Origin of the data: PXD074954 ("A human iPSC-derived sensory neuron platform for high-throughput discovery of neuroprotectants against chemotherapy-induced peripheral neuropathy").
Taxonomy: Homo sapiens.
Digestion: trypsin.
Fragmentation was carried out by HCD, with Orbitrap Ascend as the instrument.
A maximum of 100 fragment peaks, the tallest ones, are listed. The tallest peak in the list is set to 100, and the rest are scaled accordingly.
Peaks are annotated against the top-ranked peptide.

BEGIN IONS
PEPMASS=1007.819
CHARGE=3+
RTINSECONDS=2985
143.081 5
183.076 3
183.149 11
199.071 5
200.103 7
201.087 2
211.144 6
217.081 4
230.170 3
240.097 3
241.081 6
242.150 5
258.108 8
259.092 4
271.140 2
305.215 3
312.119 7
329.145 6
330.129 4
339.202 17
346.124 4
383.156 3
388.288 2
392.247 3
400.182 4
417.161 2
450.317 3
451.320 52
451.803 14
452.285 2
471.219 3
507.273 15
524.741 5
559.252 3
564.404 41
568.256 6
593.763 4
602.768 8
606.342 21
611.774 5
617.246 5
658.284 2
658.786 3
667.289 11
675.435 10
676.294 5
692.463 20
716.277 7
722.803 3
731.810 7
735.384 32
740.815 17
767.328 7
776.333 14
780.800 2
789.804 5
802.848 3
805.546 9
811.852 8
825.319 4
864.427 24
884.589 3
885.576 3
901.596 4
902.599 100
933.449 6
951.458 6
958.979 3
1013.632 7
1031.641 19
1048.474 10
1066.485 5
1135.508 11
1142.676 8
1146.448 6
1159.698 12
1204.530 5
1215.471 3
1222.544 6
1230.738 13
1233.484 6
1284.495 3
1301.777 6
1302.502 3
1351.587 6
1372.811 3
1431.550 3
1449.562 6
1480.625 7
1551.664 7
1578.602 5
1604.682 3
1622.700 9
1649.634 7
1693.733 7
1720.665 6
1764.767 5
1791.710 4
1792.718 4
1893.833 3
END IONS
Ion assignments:
451.320	y1 +K(tmtpro)
564.404	y2 +L
692.463	y3 +Q
805.546	y4 +L
902.599	y5 +P
451.803	y5++
1031.641	y6 +E
1159.698	y7 +Q
1230.738	y8 +A
1301.777	y9 +A
1372.811	y10 +A
392.247	b1 +(tmtpro)-S
507.273	b2 +D
606.342	b3 +V
735.384	b4 +E
864.427	b5 +E
1146.448	b7 +S(ph)D
1233.484	b8 +S
1449.562	b10 +SE
1578.602	b11 +E
1649.634	b12 +A
1720.665	b13 +A
1791.710	b14 +A
675.435	y3-NH3
885.576	y5-NH3
1013.632	y6-H2O
1142.676	y7-NH3
933.449	b6-H3PO4
1048.474	b7-H3PO4
1135.508	b8-H3PO4
1215.471	b8-H2O
1222.544	b9-H3PO4
1302.502	b9-H2O
1351.587	b10-H3PO4
1431.550	b10-H2O
1480.625	b11-H3PO4
1551.664	b12-H3PO4
1622.700	b13-H3PO4
1693.733	b14-H3PO4
1764.767	b15-H3PO4
143.081	internal-AA
183.076	internal-EA-H2O
183.149	internal-PL-CO
199.071	internal-SE-H2O
200.103	internal-AQ
201.087	internal-EA
211.144	internal-PL
217.081	internal-SE
240.097	internal-QE-H2O
241.081	internal-EE-H2O
242.150	internal-LQ
258.108	internal-QE
259.092	internal-EE
271.140	internal-AAQ
312.119	internal-EEA-H2O
329.145	internal-AQE
330.129	internal-EEA
339.202	internal-PLQ
346.124	internal-SEE
400.182	internal-AAQE
417.161	internal-SEEA
452.285	internal-PLQL
305.215	tag ion
1792.718	b14 isotope
Top hit: (tmtpro)-SDVEES(ph)DSSEEAAAAQEPLQLK(tmtpro)
Match confidence: 0.65
Alternative assignments: (tmtpro)-SDVEESDS(ph)SEEAAAAQEPLQLK(tmtpro), 0.35
The doubt is over which residue is modified.
Source protein: Ceramide synthase 4 (CERS4, Q9HA82)
Residues: 342-363
Protein's organism: Homo sapiens
Measured neutral mass: 3020.435 Da